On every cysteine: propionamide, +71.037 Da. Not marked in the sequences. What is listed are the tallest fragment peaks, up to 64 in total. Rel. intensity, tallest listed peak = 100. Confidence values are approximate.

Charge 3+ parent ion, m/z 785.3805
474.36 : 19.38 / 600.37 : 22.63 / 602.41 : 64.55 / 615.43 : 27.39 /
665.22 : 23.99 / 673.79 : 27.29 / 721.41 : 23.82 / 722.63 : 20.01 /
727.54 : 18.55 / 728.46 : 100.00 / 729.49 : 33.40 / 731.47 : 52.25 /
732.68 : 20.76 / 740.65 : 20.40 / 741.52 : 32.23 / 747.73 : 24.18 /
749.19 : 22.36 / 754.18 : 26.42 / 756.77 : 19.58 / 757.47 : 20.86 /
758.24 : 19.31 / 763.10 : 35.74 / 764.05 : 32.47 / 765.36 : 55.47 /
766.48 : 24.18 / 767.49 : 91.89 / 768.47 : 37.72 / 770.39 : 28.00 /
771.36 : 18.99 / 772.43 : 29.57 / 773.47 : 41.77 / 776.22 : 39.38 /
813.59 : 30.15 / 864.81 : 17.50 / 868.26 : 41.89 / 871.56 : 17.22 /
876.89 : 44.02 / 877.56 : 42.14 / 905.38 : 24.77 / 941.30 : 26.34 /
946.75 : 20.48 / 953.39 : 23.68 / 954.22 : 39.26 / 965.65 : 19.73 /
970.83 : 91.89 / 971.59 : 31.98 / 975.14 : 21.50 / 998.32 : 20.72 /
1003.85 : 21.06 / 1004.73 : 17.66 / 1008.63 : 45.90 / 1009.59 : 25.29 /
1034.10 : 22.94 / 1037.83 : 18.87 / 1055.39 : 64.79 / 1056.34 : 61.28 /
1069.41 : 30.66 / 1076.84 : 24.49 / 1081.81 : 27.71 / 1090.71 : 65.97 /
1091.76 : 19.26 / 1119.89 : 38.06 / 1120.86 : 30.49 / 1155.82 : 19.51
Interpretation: SRGNTVNPMELFDQYGADALR, 0.99
Elemental formula: C100H156N30O34S | Theoretical neutral mass: 2353.1121 Da | Precursor mass error: +3.2 ppm | Cleavages seen: 11 of 20 | Taxon: Clostridioides difficile | Residues whose order the peaks leave open: S1-N4, T5-V6, P8-L11, Q14-Y15, D18-A19
Identified fragments: y_4 = 474.36 | y_6 = 602.41 | y_9 = 1008.63 | y_10 = 1155.82 | y_14++ = 813.59 | y_17++ = 970.83 | b_6 = 615.43 | b_11++ = 600.37 | b_12++ = 673.79 | b_13++ = 731.47 | b_15++ = 876.89 | b_16++ = 905.38 | b_17++ = 941.30 | b_19++ = 1034.10 | b_20++ = 1090.71 | b_20-H2O++ = 1081.81 | y_7 or y_13++ = 765.36 | y_9 M+1 = 1009.59

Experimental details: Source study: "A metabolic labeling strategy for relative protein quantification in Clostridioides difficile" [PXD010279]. The sample derives from Clostridioides difficile 630. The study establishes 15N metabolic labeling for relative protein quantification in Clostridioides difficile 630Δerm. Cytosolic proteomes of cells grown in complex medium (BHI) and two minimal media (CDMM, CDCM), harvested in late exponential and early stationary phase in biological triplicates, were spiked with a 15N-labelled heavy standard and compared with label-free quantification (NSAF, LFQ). Sample conditions: strain: 630Δerm; material: cells; extract: cytosolic protein fraction; medium: brain heart infusion (BHI) complex medium; time: late exponential phase; internal standard: 15N-labelled cells grown on 15N-CDCM. Digestion of the proteins employed trypsin. Tandem mass spectra were obtained on LTQ Orbitrap Velos by means of CID fragmentation. Fragment masses are of low resolution, good to about 0.5 m/z.